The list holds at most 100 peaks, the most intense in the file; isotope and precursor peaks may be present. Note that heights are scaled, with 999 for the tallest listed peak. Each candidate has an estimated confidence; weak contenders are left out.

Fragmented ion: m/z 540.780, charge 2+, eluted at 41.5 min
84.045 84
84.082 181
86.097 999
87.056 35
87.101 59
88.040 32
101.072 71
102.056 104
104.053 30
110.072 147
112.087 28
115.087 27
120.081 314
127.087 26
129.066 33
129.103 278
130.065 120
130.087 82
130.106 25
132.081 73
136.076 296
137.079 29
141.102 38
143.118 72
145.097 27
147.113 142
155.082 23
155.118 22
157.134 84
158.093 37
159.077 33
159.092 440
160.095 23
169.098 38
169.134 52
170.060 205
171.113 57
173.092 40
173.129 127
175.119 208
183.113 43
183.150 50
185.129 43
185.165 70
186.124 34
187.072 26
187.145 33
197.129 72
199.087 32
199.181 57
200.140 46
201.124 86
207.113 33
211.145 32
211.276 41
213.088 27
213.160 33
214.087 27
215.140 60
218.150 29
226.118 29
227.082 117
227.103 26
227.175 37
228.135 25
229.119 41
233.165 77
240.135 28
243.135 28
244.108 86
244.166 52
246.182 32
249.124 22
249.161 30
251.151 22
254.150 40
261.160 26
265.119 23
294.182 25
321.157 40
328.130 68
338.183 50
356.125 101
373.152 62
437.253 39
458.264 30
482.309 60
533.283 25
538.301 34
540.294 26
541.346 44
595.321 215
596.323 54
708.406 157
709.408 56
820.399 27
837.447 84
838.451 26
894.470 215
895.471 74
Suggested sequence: WGELGTVYR
Certainty: 99%
Could also be: -
Modifications: none
Elemental formula: C50H73N13O14
Monoisotopic mass: 1079.5400 Da
Share of listed intensity explained: 44%
Bond coverage: 8 of 8
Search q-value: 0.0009
Observed mass: 1079.545 Da
Order not shown by the fragments: none
Matched peaks:
84.045	immonium E-H2O
86.097	immonium L/I
87.101	immonium L/I isotope
102.056	immonium E
112.087	immonium R-NH3
136.076	immonium Y
137.079	immonium Y isotope
158.093	y1-NH3
159.092	immonium W
160.095	immonium W isotope
175.119	y1
244.108	b2
321.157	y2-NH3
338.183	y2
373.152	b3
437.253	y3
538.301	y4
595.321	y5
596.323	y5 isotope
708.406	y6
709.408	y6 isotope
837.447	y7
838.451	y7 isotope
894.470	y8
895.471	y8 isotope

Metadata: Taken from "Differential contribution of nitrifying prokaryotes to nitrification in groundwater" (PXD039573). Recorded for this sample: material: groundwater filter biomass (0.2 µm); setting: karstic carbonate rock aquifer groundwater; extract: phenol-chloroform protein extract, in-gel tryptic digest. The enzyme used for digestion was trypsin. MS instrument: Q Exactive HF | fragmentation: HCD.